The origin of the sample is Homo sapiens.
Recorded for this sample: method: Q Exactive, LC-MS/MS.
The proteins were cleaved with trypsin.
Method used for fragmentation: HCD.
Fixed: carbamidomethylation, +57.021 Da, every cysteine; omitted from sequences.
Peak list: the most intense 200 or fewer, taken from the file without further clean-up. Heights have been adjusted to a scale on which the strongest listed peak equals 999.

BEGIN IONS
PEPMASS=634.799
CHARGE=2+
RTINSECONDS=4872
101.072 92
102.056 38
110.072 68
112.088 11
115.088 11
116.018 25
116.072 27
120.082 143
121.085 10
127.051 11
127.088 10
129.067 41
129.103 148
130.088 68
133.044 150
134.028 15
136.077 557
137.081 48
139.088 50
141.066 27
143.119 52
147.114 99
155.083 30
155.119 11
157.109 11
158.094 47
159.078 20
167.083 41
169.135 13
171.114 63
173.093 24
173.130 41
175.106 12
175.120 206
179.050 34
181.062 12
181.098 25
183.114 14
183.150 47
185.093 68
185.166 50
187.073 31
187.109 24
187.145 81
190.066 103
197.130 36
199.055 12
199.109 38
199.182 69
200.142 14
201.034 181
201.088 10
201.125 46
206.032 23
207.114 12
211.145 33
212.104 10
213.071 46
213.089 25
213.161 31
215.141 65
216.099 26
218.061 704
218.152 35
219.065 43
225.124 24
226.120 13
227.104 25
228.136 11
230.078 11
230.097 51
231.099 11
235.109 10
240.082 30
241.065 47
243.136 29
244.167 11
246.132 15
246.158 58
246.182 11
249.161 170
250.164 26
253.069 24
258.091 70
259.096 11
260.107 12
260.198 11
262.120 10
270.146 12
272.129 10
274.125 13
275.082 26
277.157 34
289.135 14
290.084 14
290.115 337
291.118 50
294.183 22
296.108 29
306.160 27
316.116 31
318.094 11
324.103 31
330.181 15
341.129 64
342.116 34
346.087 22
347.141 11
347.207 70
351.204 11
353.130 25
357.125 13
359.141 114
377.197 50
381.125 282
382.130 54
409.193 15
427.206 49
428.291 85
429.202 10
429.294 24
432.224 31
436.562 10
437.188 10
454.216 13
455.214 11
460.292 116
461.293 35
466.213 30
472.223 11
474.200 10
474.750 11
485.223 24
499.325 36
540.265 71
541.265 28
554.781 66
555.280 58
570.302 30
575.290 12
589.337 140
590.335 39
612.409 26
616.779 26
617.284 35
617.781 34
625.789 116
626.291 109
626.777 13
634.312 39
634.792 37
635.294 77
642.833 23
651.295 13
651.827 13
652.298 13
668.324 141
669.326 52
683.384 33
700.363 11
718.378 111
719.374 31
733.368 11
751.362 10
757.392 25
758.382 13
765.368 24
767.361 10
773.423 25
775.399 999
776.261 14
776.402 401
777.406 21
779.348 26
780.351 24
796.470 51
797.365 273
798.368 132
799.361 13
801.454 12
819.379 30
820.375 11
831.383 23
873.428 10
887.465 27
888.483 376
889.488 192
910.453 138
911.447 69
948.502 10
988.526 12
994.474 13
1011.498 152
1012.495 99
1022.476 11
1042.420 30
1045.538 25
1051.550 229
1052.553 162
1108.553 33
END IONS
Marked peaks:
imm E 102.056
imm R-NH3 112.088
imm C(cam) 133.044
imm Y 136.077
imm Y M+1 137.081
int(IG-CO) 143.119
int(TA-H2O) 155.083
y(1)-H2O 157.109
y(1)-NH3 158.094
int(GQ(deam)-CO) 159.078
int(IG) 171.114
int(TA) 173.093
y(1) 175.120
int(GQ(deam)) 187.073
int(LT-CO) 187.145
a(2) 190.066
int(LT-H2O) 197.130
int(LT) 215.141
b(2) 218.061
b(2) M+1 219.065
int(EL-H2O) 225.124
int(Q(deam)E-CO) 231.099
int(EL) 243.136
y(2) 246.158
int(YI-CO) 249.161
int(YI-CO) M+1 250.164
int(Q(deam)E) 259.096
int(YI) 277.157
int(CY-CO) 296.108
int(GQ(deam)E) 316.116
int(CY) 324.103
y(3)-NH3 330.181
y(3) 347.207
a(3) 353.130
b(3) 381.125
b(3) M+1 382.130
int(IGQ(deam)E) 429.202
int(CYI) 437.188
y(4) 460.292
y(4) M+1 461.293
y(5) 589.337
y(5) M+1 590.335
y(6)-H2O 700.363
y(6) 718.378
y(7)-H2O 757.392
y(7) 775.399
y(7) M+1 776.402
y(7) M+2 777.406
y(8) 888.483
y(8) M+1 889.488
y(9) 1051.550
y(9) M+1 1052.553
Best candidate: GCYIGQ(deam)ELTAR
Estimated probability: 0.90
Other candidates: none in contention
Explained intensity: 51%; Protein's organism: Homo sapiens
Another precursor seems to contribute: CPTLEQYAMR [z=2] - b(2) 258.091, y(2) 306.160, b(3) 359.141, y(3) 377.197, b(4) 472.223, y(4) 540.265, y(5) 668.324, y(6) 797.365, y(7) 910.453, y(8) 1011.498, y(9) 1108.553